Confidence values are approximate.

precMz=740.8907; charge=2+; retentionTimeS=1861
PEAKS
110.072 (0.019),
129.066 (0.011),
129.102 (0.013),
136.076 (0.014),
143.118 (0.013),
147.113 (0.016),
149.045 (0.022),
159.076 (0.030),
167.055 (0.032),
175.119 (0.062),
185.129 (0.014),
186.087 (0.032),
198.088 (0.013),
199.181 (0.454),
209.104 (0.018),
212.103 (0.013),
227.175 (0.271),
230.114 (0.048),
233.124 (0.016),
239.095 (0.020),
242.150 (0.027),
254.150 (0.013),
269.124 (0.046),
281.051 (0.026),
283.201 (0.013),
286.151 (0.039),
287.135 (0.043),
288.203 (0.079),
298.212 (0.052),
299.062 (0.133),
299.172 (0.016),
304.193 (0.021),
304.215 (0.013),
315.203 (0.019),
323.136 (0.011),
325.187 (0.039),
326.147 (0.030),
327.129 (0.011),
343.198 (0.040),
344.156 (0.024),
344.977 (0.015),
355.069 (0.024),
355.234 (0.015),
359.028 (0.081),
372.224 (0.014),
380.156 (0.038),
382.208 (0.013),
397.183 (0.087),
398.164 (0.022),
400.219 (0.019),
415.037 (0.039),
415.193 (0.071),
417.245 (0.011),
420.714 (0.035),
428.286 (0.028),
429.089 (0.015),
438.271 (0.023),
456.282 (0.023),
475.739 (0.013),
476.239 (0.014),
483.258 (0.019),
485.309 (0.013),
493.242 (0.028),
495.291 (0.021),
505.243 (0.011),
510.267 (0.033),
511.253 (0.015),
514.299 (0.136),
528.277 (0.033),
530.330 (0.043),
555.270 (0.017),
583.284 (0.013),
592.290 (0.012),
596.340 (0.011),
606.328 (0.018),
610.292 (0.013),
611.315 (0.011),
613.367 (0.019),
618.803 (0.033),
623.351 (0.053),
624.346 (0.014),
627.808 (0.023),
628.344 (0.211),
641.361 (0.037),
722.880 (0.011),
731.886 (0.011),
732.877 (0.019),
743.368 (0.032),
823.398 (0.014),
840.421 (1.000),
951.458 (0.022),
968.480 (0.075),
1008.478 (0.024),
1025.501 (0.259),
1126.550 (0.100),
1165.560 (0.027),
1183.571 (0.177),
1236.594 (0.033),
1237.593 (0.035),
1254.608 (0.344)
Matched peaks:
175.119	y1 +R
288.203	y2 +L
417.245	y3 +E
514.299	y4 +P
628.344	y5 +N
743.368	y6 +D
840.421	y7 +P
420.714	y7²⁺
968.480	y8 +Q
1025.501	y9 +G
1126.550	y10 +T
1183.571	y11 +G
592.290	y11²⁺
1254.608	y12 +A
627.808	y12²⁺
227.175	b2 +LI
298.212	b3 +A
355.234	b4 +G
456.282	b5 +T
641.361	b7 +GQ
400.219	y3-NH3
611.315	y5-NH3
823.398	y7-NH3
951.458	y8-NH3
475.739	y8-H2O²⁺
1008.478	y9-NH3
555.270	y10-NH3²⁺
1165.560	y11-H2O
583.284	y11-H2O²⁺
1236.594	y12-H2O
618.803	y12-H2O²⁺
438.271	b5-H2O
495.291	b6-H2O
623.351	b7-H2O
199.181	a2
428.286	a5
613.367	a7
731.886	precursor-H2O²⁺
129.066	int AG
159.076	int GT
185.129	int IA
186.087	int GQ
212.103	int NP
230.114	int AGT
242.150	int IAG
269.124	int TGQ-H2O
287.135	int TGQ
327.129	int PDN
343.198	int IAGT
344.156	int GTGQ
476.239	y8-H2O²⁺ isotope
1237.593	y12-H2O isotope
Possible sequences:
* LIAGTGQPDNPELR [99%]
Modifications: none; Calculated monoisotopic mass: 1479.7682 Da; Bond coverage: 12 of 13; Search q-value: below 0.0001; Neutral mass: 1479.767 Da

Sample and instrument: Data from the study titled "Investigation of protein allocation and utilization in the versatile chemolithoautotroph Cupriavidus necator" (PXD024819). The sample originates from Cupriavidus necator H16. Bead-beating lysis in urea/TEAB, DTT reduction, chloroacetamide alkylation, Lys-C and trypsin digestion, SPE cleanup; nanoLC C18 (50 cm) 90 min gradient on Q Exactive HF, data-dependent top-8 acquisition, label-free. Conditions of this sample: strain: H16 (DSM 428); genome: GCA_000009285.2; material: whole cells; setting: chemostat steady state; medium: minimal medium, ammonium limitation (fructose carbon source); dilution rate: 0.25 per hour. The protein sample was treated with trypsin for digestion. The spectra come from Q Exactive HF, and fragmentation was by HCD.